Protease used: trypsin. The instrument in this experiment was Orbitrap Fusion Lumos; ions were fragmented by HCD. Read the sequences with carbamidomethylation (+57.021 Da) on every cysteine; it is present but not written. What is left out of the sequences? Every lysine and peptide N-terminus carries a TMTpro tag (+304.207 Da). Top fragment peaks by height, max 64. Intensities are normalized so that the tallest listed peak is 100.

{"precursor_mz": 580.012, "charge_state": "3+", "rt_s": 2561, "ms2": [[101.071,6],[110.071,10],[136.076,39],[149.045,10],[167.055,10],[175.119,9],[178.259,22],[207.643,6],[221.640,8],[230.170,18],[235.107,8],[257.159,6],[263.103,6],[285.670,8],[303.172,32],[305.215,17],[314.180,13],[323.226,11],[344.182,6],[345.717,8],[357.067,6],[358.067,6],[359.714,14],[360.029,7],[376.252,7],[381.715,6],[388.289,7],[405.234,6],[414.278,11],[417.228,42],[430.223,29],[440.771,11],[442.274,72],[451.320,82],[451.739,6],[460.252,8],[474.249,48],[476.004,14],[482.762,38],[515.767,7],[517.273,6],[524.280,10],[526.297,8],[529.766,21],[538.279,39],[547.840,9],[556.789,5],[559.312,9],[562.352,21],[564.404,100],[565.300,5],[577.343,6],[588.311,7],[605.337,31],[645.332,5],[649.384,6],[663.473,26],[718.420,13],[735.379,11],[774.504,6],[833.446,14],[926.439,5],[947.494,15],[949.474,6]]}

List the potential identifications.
{"HYLDNQVIK": "very high, 99%"}

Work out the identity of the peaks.
101.07	imm. Q
110.07	imm. H
136.08	imm. Y
221.64	b1 2+
303.17	b2 2+
305.22	tag ion
359.71	b3 2+
414.28	a1
417.23	b4 2+
442.27	b1
451.32	y1
474.25	b5 2+
529.77	b6-NH3 2+
538.28	b6 2+
564.40	y2
577.34	a2
605.34	b2
663.47	y3
718.42	b3
774.50	y4-NH3
833.45	b4
947.49	b5

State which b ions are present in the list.
b1, b2, b3, b4, b5 and b6.

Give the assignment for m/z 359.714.
m/z 359.714 is b3 2+: the first 3 residues (HYL), charge 2+.